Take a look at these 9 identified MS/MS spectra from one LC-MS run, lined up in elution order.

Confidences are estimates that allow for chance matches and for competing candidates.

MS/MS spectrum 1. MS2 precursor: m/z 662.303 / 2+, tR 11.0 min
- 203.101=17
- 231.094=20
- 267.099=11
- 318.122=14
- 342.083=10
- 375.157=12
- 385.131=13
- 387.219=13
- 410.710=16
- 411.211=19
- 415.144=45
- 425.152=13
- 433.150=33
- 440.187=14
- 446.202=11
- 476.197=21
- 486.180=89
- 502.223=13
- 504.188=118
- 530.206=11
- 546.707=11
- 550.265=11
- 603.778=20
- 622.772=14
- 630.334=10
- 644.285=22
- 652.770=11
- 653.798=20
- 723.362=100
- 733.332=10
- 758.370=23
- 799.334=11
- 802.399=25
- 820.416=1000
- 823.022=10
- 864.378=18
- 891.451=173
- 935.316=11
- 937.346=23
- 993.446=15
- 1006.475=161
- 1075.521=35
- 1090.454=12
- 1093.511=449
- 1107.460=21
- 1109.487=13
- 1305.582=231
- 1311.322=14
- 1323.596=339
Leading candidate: TESDAPGTTYGPK
Assignment confidence: strong
Mods: none
Taxon: Periconia digitata
Residues whose order the peaks leave open: T1-E2, G7-K13
Fragment assignments:
- a2+, 203.101
- b2+, 231.094
- b3+, 318.122
- y8++, 410.710
- b4-H2O+, 415.144
- b4+, 433.150
- a5+, 476.197
- b5-H2O+, 486.180
- b5+, 504.188
- precursor-NH3++, 653.798
- y7+, 723.362
- y8-H2O+, 802.399
- y8+, 820.416
- y9+, 891.451
- y10+, 1006.475
- y11+, 1093.511
- precursor+, 1323.596

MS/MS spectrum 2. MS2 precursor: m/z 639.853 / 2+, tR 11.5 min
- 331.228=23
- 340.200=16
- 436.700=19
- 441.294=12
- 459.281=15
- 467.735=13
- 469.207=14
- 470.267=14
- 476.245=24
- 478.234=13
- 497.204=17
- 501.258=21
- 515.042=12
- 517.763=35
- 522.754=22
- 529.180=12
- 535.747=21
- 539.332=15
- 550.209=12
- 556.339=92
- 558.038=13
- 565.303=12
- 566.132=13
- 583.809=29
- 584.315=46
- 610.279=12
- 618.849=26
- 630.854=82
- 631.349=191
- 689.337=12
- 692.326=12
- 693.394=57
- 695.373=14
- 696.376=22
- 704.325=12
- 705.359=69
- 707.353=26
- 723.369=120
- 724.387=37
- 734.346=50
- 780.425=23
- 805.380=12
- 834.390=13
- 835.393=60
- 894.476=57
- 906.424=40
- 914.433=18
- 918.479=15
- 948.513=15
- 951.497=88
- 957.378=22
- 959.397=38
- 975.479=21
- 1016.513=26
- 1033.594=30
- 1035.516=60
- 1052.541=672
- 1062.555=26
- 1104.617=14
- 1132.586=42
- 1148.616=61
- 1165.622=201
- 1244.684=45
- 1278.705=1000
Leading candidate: LLTGNSHPQLAK
Assignment confidence: very strong
Mods: none
Taxon: Periconia digitata
Residues whose order the peaks leave open: L10-A11
Fragment assignments:
- y3+, 331.228
- y4+, 459.281
- y9-NH3++, 467.735
- y9++, 476.245
- y10-H2O++, 517.763
- y5+, 556.339
- precursor-H2O++, 630.854
- precursor-NH3++, 631.349
- y6+, 693.394
- a7+, 695.373
- b7-H2O+, 705.359
- b7+, 723.369
- y7+, 780.425
- y8+, 894.476
- y9+, 951.497
- y10-NH3+, 1035.516
- y10+, 1052.541
- b11+, 1132.586
- y11-NH3+, 1148.616
- y11+, 1165.622
- precursor+, 1278.705

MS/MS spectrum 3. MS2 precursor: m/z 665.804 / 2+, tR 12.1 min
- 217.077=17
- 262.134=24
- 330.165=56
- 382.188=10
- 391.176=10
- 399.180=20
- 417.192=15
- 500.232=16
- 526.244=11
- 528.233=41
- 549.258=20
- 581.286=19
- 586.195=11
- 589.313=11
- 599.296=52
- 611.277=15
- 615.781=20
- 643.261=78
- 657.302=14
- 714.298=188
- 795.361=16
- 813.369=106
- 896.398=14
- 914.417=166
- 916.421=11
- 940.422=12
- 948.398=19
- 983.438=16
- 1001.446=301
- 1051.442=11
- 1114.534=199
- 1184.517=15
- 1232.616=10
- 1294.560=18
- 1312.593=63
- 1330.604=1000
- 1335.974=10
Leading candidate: TDLSTVADHEDK
Assignment confidence: very strong
Mods: none
Taxon: Periconia digitata
Residues whose order the peaks leave open: T1-D2
Fragment assignments:
- b2+, 217.077
- y2+, 262.134
- b3+, 330.165
- y3+, 391.176
- b4-H2O+, 399.180
- b4+, 417.192
- b5-H2O+, 500.232
- b10-H2O++, 526.244
- y4+, 528.233
- y10-NH3++, 549.258
- b6-H2O+, 599.296
- y5+, 643.261
- precursor-NH3++, 657.302
- y6+, 714.298
- y7-H2O+, 795.361
- y7+, 813.369
- y8-H2O+, 896.398
- y8+, 914.417
- b9+, 940.422
- y9-H2O+, 983.438
- y9+, 1001.446
- b10-H2O+, 1051.442
- y10+, 1114.534
- b11+, 1184.517
- precursor+, 1330.604

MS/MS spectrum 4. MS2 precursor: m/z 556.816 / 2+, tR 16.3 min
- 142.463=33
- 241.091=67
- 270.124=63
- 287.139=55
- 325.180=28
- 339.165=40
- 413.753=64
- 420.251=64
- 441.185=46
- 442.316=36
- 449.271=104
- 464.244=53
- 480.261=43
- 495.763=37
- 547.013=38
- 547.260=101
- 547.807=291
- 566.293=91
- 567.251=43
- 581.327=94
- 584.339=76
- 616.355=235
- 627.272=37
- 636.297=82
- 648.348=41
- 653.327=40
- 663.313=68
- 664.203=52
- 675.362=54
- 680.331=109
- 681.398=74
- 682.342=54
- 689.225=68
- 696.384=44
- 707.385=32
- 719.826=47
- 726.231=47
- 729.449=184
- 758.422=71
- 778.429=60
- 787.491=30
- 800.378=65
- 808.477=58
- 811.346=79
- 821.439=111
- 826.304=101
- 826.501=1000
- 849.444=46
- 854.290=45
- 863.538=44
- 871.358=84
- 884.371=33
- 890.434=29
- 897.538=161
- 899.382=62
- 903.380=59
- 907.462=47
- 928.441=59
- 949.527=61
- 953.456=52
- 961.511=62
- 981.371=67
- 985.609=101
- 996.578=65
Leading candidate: QSAPLSSPVVK
Assignment confidence: strong
Mods: none
Taxon: Periconia digitata
Residues whose order the peaks leave open: Q1-S2, S6-K11
Fragment assignments:
- b3+, 287.139
- y8++, 413.753
- y9++, 449.271
- precursor-H2O++, 547.807
- b6-H2O+, 566.293
- internal-PLSSPV, 581.327
- y6+, 616.355
- b7-H2O+, 653.327
- y7+, 729.449
- y8-H2O+, 808.477
- y8+, 826.501
- b9-H2O+, 849.444
- y9+, 897.538

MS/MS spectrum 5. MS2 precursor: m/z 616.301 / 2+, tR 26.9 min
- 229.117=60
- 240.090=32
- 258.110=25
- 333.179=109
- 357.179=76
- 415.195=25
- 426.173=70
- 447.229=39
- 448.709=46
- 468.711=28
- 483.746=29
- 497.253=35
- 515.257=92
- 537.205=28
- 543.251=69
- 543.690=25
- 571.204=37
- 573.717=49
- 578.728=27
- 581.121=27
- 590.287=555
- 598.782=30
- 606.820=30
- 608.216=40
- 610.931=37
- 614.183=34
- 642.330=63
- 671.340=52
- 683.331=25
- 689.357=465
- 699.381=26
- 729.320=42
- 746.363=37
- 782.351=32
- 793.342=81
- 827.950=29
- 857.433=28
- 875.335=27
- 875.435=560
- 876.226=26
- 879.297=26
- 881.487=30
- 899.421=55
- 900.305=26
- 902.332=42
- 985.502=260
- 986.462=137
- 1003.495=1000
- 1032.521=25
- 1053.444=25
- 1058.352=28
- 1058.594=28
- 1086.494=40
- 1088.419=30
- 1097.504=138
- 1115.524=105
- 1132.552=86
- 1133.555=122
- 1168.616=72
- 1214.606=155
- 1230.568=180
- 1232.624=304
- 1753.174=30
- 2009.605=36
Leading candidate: VEQWVEQWK
Assignment confidence: very strong
Mods: none
Taxon: Periconia digitata
Residues whose order the peaks leave open: E6-Q7, W8-K9
Fragment assignments:
- b2+, 229.117
- b3+, 357.179
- internal-WVE, 415.195
- a4+, 515.257
- b4+, 543.251
- y4+, 590.287
- b5+, 642.330
- y5-H2O+, 671.340
- y5+, 689.357
- y6-H2O+, 857.433
- y6+, 875.435
- b7+, 899.421
- y7-NH3+, 986.462
- y7+, 1003.495
- y8-NH3+, 1115.524
- y8+, 1132.552

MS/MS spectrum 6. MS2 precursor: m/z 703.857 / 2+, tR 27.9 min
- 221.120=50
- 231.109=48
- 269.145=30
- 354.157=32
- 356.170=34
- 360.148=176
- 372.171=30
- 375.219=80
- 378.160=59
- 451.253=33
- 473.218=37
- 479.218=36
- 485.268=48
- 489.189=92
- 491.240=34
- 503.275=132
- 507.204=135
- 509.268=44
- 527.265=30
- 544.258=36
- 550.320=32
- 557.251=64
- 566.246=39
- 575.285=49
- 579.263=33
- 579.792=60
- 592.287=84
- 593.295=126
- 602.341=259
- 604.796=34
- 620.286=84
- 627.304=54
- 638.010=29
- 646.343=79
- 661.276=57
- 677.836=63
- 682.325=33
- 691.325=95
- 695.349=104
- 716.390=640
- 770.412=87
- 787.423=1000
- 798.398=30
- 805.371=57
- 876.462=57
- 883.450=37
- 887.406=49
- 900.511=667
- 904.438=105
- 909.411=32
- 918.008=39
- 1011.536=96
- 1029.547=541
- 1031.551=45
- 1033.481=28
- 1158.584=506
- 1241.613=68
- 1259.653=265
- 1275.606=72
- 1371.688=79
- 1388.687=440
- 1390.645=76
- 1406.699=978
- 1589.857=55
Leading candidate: FTEELANVQLDK
Assignment confidence: very strong
Mods: none
Taxon: Periconia digitata
Residues whose order the peaks leave open: L10-K12
Fragment assignments:
- b2-H2O+, 231.109
- b3-H2O+, 360.148
- internal-EEL, 372.171
- y3+, 375.219
- b3+, 378.160
- internal-TEEL, 473.218
- y4-H2O+, 485.268
- b4-H2O+, 489.189
- y4+, 503.275
- b4+, 507.204
- y10++, 579.792
- y5+, 602.341
- b5+, 620.286
- b6+, 691.325
- precursor-NH3++, 695.349
- y6+, 716.390
- y7-NH3+, 770.412
- y7+, 787.423
- b7+, 805.371
- b8-NH3+, 887.406
- y8+, 900.511
- b8+, 904.438
- y9-H2O+, 1011.536
- y9+, 1029.547
- y10+, 1158.584
- y11-H2O+, 1241.613
- y11+, 1259.653
- precursor+, 1406.699

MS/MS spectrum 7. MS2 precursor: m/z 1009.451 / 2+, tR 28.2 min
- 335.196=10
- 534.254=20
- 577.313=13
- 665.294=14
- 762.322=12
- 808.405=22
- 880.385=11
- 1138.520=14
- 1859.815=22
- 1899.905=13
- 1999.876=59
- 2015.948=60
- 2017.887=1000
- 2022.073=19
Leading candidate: TGFIDMNTGDGTSGSEISTK
Assignment confidence: strong
Mods: none
Taxon: Periconia digitata
Residues whose order the peaks leave open: T1-G2, F3-D5, N7-T8, G9-T12, S13-S15, E16-I17, S18-K20
Fragment assignments:
- y3+, 335.196
- b5+, 534.254
- y5+, 577.313
- b6+, 665.294
- y8+, 808.405
- b8+, 880.385
- y12+, 1138.520
- y18+, 1859.815
- precursor+, 2017.887

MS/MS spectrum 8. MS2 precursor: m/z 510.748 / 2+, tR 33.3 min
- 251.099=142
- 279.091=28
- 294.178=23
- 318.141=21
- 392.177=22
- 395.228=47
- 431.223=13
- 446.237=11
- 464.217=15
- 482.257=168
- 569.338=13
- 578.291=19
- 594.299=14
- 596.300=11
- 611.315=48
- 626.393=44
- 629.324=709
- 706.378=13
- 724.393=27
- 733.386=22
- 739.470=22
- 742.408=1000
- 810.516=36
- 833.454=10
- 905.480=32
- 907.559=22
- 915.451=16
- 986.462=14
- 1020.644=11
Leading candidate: DYLFSTFK
Assignment confidence: very strong
Mods: none
Taxon: Periconia digitata
Residues whose order the peaks leave open: F7-K8
Fragment assignments:
- a2+, 251.099
- b2+, 279.091
- y2+, 294.178
- b3+, 392.177
- y3+, 395.228
- y4+, 482.257
- y5-H2O+, 611.315
- y5+, 629.324
- y6-H2O+, 724.393
- y6+, 742.408
- y7+, 905.480

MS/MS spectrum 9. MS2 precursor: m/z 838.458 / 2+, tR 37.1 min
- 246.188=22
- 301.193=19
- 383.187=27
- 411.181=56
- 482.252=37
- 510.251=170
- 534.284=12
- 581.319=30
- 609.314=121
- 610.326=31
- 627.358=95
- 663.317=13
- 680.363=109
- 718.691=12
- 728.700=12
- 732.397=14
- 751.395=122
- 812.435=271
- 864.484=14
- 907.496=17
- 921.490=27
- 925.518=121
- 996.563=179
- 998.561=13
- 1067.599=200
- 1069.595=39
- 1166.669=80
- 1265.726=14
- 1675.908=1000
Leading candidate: (pyro)-QADIVVAAIGQPHFVK
Assignment confidence: very strong
Mods: cyclisation to pyroglutamate on the N-terminus
Taxon: Periconia digitata
Residues whose order the peaks leave open: Q1-I4, P12-K16
Fragment assignments:
- a4+, 383.187
- b4+, 411.181
- b5+, 510.251
- b6+, 609.314
- y5-NH3+, 610.326
- y5+, 627.358
- b7+, 680.363
- b8+, 751.395
- y7+, 812.435
- b9+, 864.484
- b10+, 921.490
- y8+, 925.518
- y9+, 996.563
- y10+, 1067.599
- y11+, 1166.669
- y12+, 1265.726
- precursor+, 1675.908

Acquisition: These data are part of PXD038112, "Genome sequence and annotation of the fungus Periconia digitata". The sample was prepared from Periconia digitata. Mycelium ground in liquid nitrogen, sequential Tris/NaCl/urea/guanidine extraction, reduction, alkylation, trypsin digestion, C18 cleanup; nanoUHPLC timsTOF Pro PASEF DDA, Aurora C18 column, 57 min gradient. Digest: trypsin. Recorded on timsTOF Pro.